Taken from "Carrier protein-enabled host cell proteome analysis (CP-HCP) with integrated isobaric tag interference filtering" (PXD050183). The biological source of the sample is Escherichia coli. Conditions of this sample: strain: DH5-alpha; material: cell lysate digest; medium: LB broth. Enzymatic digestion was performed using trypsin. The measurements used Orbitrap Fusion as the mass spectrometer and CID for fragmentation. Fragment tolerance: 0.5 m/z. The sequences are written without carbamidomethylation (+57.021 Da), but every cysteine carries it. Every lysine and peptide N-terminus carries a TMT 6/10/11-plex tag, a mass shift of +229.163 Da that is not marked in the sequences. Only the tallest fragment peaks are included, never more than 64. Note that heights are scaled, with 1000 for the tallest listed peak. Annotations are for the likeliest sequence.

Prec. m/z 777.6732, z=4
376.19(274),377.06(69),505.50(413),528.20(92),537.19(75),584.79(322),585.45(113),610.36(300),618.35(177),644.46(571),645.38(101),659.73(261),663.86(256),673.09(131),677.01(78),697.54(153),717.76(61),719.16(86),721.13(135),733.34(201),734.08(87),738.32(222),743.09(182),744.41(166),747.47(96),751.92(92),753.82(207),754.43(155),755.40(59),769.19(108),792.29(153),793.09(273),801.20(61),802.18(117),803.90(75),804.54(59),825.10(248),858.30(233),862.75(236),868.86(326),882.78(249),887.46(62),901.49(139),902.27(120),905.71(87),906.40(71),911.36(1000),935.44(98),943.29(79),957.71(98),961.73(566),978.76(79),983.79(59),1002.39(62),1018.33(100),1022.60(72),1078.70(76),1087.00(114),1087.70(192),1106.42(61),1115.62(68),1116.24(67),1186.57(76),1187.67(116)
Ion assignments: 376.19 -> y1 +K; 505.50 -> y2 +E; 618.35 -> y3 +L; 747.47 -> y4 +E; 935.44 -> y6 +GM; 697.54 -> y10++; 753.82 -> y11++ +I; 882.78 -> y14++ +GTV; 911.36 -> y15++ +G; 961.73 -> y16++ +T; 1018.33 -> y17++ +L; 1186.57 -> b9; 751.92 -> b13++; 858.30 -> b15++ +VI; 1087.00 -> b19++; 1115.62 -> b20++ +G; 743.09 -> b13-H2O++; 901.49 -> b6 or b16++; 377.06 -> y1 isotope
Plausible peptides:
1. AMLQDIATLTGGTVISEEIGMELEK (99%)
Molecular formula: C129[13C]8H233N29[15N]2O45S2 | Precursor error: +2.9 ppm | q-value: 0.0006 | Organism: Escherichia coli | Measured neutral mass: 3106.664 Da